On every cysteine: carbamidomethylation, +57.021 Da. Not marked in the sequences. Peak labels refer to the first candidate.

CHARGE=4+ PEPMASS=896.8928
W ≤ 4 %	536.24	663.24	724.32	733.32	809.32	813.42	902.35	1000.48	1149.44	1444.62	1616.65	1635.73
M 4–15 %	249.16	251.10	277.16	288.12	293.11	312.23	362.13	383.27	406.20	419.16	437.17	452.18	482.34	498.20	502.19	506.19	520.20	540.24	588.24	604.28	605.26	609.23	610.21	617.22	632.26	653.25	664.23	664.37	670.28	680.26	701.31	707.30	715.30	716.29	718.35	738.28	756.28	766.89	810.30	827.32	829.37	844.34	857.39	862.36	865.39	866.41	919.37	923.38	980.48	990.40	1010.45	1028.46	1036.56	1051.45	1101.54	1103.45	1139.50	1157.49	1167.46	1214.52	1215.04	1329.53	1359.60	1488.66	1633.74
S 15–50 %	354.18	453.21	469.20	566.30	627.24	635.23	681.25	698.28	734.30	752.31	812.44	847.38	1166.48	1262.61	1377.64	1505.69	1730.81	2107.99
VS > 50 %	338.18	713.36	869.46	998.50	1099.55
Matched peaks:
mz,ion
338.18,y2
453.21,y3
566.30,y4
713.36,y5
812.44,y6
869.46,y7
998.50,y8
1099.55,y9
1262.61,y10
1377.64,y11
1505.69,y12
1633.74,y13
1730.81,y14
1214.52,y21 2+
437.17,b4
653.25,b6
752.31,b7
865.39,b8
1028.46,b9
1157.49,b10
980.48,y8-H2O
1488.66,y12-NH3
857.39,y14-NH3 2+
362.13,b3-H2O
419.16,b4-H2O
520.20,b5-H2O
635.23,b6-H2O
734.30,b7-H2O
847.38,b8-H2O
1010.45,b9-H2O
1139.50,b10-H2O
724.32,a7
249.16,internal LY-CO
251.10,internal SY
277.16,internal LY
288.12,internal TEG
293.11,internal YE
354.18,internal PQQ
406.20,internal LYE
469.20,internal PQQD
498.20,internal PNN(+0.98)GN
627.24,internal PNN(+0.98)GNE
632.26,internal PQQDY
733.32,internal PQQDYT
Proposed sequence: ESYGTDVLYEPNN(+0.98)GNEAPQQDYTEGVFIDYR (medium, 70%); or ESYGTDVLYEPNNGN(+0.98)EAPQQDYTEGVFIDYR (very low, 15%); or ESYGTDVLYEPN(+0.98)NGNEAPQQDYTEGVFIDYR (very low, 15%)
Positional isomers that this scan does not fully resolve.
From protein: Beta-glucosidase cel3A (SMACR_04515, A0A8S8ZR20)
Residues: 619-649
Protein's organism: Sordaria macrospora

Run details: Sample origin: Sordaria macrospora. The sample: strain: R19027 (wild type); genotype: wild type; genome: PRJNA391581; material: mycelium; time: 7 days; medium: BMM liquid medium; method: trypsin digestion, pH 8. The digestion used trypsin.